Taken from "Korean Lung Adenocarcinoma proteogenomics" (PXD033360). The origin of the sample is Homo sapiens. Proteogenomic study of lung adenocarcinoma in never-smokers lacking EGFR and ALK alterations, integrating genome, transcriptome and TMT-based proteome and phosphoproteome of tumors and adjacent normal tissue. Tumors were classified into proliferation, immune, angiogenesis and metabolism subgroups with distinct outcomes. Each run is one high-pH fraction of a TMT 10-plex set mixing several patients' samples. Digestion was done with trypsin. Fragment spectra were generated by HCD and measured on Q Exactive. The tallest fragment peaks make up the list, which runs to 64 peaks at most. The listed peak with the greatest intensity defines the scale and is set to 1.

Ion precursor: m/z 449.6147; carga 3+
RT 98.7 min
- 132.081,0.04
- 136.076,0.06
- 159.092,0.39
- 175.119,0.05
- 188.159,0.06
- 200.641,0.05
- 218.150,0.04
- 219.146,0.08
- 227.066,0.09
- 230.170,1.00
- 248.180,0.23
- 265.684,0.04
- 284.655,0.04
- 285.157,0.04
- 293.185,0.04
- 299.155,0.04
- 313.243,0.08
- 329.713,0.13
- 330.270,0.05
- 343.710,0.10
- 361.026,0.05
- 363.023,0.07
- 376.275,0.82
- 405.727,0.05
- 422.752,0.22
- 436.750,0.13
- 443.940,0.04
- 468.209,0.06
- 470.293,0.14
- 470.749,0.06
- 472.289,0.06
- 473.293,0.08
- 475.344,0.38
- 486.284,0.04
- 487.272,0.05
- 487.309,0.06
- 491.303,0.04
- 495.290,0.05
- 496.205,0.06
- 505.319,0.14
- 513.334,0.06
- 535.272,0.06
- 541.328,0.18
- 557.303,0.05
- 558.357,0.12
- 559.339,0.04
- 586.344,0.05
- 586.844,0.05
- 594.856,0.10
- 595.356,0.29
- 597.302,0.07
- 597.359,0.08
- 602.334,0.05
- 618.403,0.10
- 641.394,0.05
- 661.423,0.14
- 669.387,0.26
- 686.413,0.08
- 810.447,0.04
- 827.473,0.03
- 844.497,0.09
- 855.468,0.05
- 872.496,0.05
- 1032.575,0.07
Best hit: (tmt)-RTAQWVK(tmt)
Assignment confidence: 95%
PTMs: a TMT 6/10/11-plex tag on the N-terminus and a TMT 6/10/11-plex tag on K7 | Calculated monoisotopic mass: 1345.8236 Da | Precursor mass error: -1.0 ppm | Matched intensity: 54% | Backbone bonds with an ion: 4 of 6 | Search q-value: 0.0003 | Source protein: Dehydrogenase/reductase SDR family member 9 (DHRS9, Q9BPW9) | Location: 92-98 | Protein's organism: Homo sapiens | Neutral mass: 1345.822 Da | Order not fixed by the main ion series: R1-A3
Ion assignments: immonium W at 159.092, whole tag at 230.170, b4^2+ at 343.710, y1 at 376.275, b5^2+ at 436.750, prec-NH3^3+ at 443.940, b2-NH3 at 470.293, y2 at 475.344, b6^2+ at 486.284, b3-NH3 at 541.328, b3 at 558.357, y3 at 661.423, b4-NH3 at 669.387, b4 at 686.413, a5 at 844.497, b5-NH3 at 855.468, b5 at 872.496